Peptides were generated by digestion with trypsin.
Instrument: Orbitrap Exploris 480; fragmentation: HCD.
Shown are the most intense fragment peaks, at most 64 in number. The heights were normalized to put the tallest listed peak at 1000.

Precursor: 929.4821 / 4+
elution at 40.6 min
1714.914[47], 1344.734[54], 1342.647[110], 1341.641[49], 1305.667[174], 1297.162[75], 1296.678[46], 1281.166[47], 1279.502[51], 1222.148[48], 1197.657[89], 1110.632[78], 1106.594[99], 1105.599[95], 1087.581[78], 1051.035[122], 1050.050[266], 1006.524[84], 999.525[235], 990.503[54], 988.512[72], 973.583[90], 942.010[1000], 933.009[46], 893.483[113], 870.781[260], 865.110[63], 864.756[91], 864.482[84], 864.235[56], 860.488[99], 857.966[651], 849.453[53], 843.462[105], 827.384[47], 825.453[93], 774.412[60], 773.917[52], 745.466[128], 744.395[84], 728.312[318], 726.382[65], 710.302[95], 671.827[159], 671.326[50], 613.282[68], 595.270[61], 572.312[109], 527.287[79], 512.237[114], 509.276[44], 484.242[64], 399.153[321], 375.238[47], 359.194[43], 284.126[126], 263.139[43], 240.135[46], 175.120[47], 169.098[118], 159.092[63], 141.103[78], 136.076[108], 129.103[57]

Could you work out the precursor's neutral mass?
(m/z − 1.00728) × 4 = 3713.899 Da.

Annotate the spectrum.
942.010 -> y18^2+, 857.966 -> y16^2+, 399.153 -> int. PADD, 1050.050 -> y20^2+, 870.781 -> y25^3+, 999.525 -> y19^2+, 1305.667 -> y25^2+, 745.466 -> y7, 284.126 -> int. PAD, 169.098 -> int. PA, 512.237 -> int. PADDL, 893.483 -> y17^2+, 572.312 -> y16^3+, 136.076 -> immonium Y, 843.462 -> b9, 1106.594 -> y21^2+, 860.488 -> y8, 1105.599 -> b11, 825.453 -> b9-H2O, 973.583 -> y9, 1197.657 -> y11, 1006.524 -> b10, 744.395 -> b8, 527.287 -> b6-H2O, 1087.581 -> b11-H2O, 141.103 -> int. PA-CO, 1110.632 -> y10, 1297.162 -> y25-NH3^2+, 988.512 -> b10-H2O, 726.382 -> b8-H2O, 774.412 -> y14^2+ iso1, 1344.734 -> y12, 849.453 -> y16-NH3^2+, 773.917 -> y14^2+, 175.120 -> y1, 1714.914 -> y16, 375.238 -> y3, 240.135 -> b3-H2O, 933.009 -> y18-H2O^2+, 359.194 -> b4, 263.139 -> int. VY

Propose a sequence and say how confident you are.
{"GSITSVQAVYVPADDLTDPAPATTFSHLDGTLVLSR": "99%"}

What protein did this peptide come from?
ATP synthase subunit beta (atpD, Q72E04, Nitratidesulfovibrio vulgaris), residues 296 to 331.

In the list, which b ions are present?
b4, b8, b9, b10 and b11.

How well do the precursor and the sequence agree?
+5.5 ppm, based on a calculated m/z of 929.4770.